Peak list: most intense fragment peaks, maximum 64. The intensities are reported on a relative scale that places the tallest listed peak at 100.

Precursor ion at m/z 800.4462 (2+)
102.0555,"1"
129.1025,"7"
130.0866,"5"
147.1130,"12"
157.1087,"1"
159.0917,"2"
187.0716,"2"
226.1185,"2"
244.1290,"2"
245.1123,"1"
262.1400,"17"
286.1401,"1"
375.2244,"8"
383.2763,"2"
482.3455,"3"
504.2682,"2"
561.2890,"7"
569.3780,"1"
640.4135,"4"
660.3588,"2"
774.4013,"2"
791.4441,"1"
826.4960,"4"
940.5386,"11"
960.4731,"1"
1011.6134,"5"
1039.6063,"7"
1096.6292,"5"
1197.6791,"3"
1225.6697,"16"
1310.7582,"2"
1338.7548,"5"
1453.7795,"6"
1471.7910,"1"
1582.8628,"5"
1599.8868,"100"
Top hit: RLIVSAWNVGEIDK
Certainty: 99%
PTMs: none
Chemical formula: C72H118N20O21
Cleavages seen: 11 of 13
Stretches of unproven order: R1-I3
Assignments:
102.0555  imm E
129.1025  y1-H2O
130.0866  y1-NH3
147.1130  y1
159.0917  imm W
187.0716  int(GE)
244.1290  y2-H2O
245.1123  y2-NH3
262.1400  y2
286.1401  int(VGE)
375.2244  y3
383.2763  b3
482.3455  b4
504.2682  y4
561.2890  y5
569.3780  b5
640.4135  b6
660.3588  y6
774.4013  y7
791.4441  precursor-H2O++
826.4960  b7
940.5386  b8
960.4731  y8
1011.6134  a9
1039.6063  b9
1096.6292  b10
1197.6791  a11
1225.6697  b11
1310.7582  a12
1338.7548  b12
1453.7795  b13
1599.8868  precursor

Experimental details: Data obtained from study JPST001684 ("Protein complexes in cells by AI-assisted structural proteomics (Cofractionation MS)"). This one is from Bacillus subtilis subsp. subtilis str. 168. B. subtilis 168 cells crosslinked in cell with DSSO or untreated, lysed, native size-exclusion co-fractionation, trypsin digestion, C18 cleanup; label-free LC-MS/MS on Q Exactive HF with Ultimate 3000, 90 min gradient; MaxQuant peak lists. Conditions of this sample: strain: 168. Digested with trypsin.